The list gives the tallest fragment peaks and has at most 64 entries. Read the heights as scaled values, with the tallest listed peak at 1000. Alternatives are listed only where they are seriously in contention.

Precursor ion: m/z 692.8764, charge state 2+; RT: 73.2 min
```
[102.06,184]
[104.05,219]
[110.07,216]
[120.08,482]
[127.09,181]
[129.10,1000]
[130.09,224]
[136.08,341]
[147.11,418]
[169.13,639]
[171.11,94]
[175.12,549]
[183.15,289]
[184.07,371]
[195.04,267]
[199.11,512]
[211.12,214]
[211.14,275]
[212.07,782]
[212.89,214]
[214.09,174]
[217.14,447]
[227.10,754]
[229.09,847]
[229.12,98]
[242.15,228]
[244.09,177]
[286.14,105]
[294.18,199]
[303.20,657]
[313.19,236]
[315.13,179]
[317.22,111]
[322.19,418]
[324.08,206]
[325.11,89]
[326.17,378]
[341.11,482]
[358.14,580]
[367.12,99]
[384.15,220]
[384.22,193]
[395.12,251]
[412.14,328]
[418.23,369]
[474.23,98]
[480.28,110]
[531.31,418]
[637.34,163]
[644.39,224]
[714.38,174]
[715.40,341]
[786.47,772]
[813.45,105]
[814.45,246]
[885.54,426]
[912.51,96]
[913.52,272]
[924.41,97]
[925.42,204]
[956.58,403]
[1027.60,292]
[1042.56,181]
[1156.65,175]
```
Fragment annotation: y1-H2O at 129.10 | b2 at 229.09 | b2-NH3 at 212.07 | y8 at 786.47 | y3 at 303.20 | b3 at 358.14 | b3-NH3 at 341.11 | y9 at 885.54 | y5 at 531.31 | y1 at 147.11 | y10 at 956.58 | y4 at 418.23 | b4-NH3 at 412.14 | y11 at 1027.60 | internal-AAVA at 313.19 | internal-AAV at 242.15 | y1-NH3 at 130.09 | y6 at 644.39 | imm E at 102.06 | internal-NEA at 315.13 | y12 at 1156.65 | internal-LDG at 286.14
Top candidate: NNEAAVAAILDGVK
Chance of being right: 99%
PTMs: none; Error: +1.8 ppm; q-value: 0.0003

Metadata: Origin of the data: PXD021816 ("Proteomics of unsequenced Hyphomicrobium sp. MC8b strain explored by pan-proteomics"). Source species: Hyphomicrobium sp. MC8b. Recorded for this sample: strain: MC8b; material: cells; medium: mineral minimal medium; time: exponential phase; genome: PRJEB40967. Proteins were proteolysed with trypsin. Tandem mass spectra were obtained on Q Exactive HF.